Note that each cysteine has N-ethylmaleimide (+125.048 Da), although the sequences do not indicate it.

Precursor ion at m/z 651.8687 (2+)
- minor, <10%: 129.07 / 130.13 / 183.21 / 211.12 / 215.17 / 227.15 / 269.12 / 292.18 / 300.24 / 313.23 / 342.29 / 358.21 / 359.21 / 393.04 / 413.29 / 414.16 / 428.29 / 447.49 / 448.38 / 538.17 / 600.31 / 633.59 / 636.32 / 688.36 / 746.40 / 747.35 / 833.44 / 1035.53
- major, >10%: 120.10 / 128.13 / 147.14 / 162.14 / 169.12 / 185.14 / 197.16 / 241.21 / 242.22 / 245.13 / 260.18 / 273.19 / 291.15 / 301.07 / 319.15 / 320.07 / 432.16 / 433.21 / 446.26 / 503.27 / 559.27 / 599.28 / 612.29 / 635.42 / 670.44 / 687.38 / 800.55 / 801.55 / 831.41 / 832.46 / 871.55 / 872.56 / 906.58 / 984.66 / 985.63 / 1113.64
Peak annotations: 319.15 = b2; 984.66 = y9; 291.15 = a2; 871.55 = y8; 162.14 = a1; 800.55 = y7; 120.10 = immonium F; 985.63 = y9 isotope; 872.56 = y8 isotope; 687.38 = y6; 432.16 = b3; 559.27 = y5; 446.26 = y4; 147.14 = y1; 503.27 = b4; 301.07 = b2-18; 670.44 = y6-17; 260.18 = y2; 801.55 = y7 isotope; 242.22 = y2-18; 1113.64 = y10; 433.21 = b3 isotope; 688.36 = y6 isotope; 130.13 = y1-17; 414.16 = b3-18; 428.29 = y4-18
Match: [+42.0106]-FELALQLGELK, probability 0.70

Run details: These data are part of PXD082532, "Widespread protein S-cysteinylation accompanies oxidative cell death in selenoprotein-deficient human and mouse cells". Organisms in this study: Homo sapiens and Mus musculus. Digestion was done with trypsin. Data were collected with HCD fragmentation on Orbitrap Fusion Lumos. Low-resolution MS/MS; allow 0.5 m/z on fragment masses.